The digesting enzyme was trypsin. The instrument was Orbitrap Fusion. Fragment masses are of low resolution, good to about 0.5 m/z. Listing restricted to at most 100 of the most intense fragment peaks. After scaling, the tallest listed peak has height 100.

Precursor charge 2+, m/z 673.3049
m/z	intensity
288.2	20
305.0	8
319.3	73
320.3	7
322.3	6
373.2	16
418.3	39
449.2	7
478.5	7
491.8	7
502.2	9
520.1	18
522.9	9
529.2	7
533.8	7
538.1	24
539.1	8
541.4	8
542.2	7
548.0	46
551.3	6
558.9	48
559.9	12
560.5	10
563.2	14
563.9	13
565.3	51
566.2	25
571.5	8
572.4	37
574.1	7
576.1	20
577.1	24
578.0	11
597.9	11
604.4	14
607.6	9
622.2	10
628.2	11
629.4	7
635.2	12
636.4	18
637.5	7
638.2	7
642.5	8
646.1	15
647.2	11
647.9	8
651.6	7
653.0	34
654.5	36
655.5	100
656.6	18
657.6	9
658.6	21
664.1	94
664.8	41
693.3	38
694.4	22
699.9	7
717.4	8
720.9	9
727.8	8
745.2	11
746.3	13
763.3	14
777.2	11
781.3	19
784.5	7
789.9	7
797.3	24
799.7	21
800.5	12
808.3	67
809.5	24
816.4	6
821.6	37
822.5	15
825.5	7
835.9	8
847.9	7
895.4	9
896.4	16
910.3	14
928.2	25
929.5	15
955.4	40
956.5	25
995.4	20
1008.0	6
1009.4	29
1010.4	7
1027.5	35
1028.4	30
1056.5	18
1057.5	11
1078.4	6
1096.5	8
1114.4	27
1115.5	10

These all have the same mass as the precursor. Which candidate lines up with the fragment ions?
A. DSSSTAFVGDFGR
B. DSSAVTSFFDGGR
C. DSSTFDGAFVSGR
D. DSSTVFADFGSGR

C fits best. Matched b and y ions per candidate: 7 for A, 7 for B, 17 for C and 11 for D.

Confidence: 0.99
Labelled peaks: 664.1 [precursor-H2O^2+], 319.3 [y3], 808.3 [y8], 565.3 [y5], 955.4 [y9], 418.3 [y4], 693.3 [y7], 572.4 [y11^2+], 1027.5 [b10], 653.0 [b6], 1009.4 [b10-H2O], 1114.4 [b11], 566.2 [y5 M+1], 928.2 [b9], 956.5 [y9 M+1], 809.5 [y8 M+1], 538.1 [b5], 694.4 [y7 M+1], 781.3 [b8], 520.1 [b5-H2O], 636.4 [y6], 1056.5 [y10], 910.3 [b9-H2O], 763.3 [b8-H2O], 635.2 [b6-H2O], 1057.5 [y10 M+1], 1115.5 [b11 M+1], 539.1 [b5 M+1], 1010.4 [b10-H2O M+1], 637.5 [y6 M+1]